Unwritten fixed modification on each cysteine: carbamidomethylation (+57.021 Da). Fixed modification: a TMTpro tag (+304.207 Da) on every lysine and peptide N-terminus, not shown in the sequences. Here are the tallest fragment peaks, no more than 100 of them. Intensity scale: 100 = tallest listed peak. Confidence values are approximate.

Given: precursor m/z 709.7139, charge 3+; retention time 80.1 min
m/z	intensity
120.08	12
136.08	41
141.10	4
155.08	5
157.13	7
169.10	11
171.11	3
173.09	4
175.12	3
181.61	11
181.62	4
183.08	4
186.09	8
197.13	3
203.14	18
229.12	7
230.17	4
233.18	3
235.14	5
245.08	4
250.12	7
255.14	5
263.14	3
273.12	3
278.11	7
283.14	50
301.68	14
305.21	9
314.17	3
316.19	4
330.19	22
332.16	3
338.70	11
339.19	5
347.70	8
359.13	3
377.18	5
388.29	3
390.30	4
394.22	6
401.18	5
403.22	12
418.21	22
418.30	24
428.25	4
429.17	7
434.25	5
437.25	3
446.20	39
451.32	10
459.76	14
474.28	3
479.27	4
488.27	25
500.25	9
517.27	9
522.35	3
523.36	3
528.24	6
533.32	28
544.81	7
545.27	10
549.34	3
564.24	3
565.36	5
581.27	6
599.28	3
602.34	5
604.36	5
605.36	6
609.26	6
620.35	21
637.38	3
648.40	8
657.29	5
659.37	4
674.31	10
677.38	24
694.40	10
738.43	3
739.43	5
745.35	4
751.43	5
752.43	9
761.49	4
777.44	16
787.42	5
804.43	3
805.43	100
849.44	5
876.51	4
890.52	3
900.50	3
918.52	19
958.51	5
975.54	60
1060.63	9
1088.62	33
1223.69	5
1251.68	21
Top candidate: LDSGQLGLYPANYVEAI
Estimated probability: 99%
Could also be: none found
Chemical formula: C91[13C]7H152N20[15N]2O30 | Precursor mass error: -1.0 ppm | Intensity explained: 61% | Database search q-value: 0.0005 | Protein match: Protein kinase C and casein kinase substrate in neurons protein 1 (PACSIN1, Q9BY11) | Protein positions: 428-444 | Species: Homo sapiens | Observed mass: 2126.120 Da
Peak annotations: {"136.08": "imm(Y)", "141.10": "int PA-CO", "169.10": "int PA", "171.11": "int LG", "186.09": "int GQ", "203.14": "y2", "229.12": "int VE", "235.14": "int YV-CO", "250.12": "int NY-CO", "263.14": "int YV", "273.12": "int SGQ", "278.11": "int NY", "283.14": "int PAN", "305.21": "tag ion", "314.17": "y3-H2O", "332.16": "int YPA", "377.18": "int NYV", "390.30": "a1", "418.30": "b1", "446.20": "int YPAN", "533.32": "b2", "545.27": "int PANYV", "602.34": "b3-H2O", "620.35": "b3", "659.37": "b4-H2O", "674.31": "int PANYVE", "677.38": "b4", "777.44": "a5", "787.42": "b5-H2O", "805.43": "b5", "890.52": "a6", "900.50": "b6-H2O", "918.52": "b6", "958.51": "b7-NH3", "975.54": "b7", "1060.63": "a8", "1088.62": "b8", "1223.69": "a9", "1251.68": "b9"}
Probably co-isolated: EVAFFNNFLTDAK, charge 3, m/z 708.72; its peaks: y1 451.32, y2 522.35, b3 604.36, y3 637.38, y4 738.43, b4 751.43

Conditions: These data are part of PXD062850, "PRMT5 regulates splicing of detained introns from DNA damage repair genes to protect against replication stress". Species of origin: Homo sapiens. Sample details: material: Merkel cell carcinoma cells. Enzyme: trypsin. For these measurements the instrument was Orbitrap Eclipse and fragmentation was done by HCD.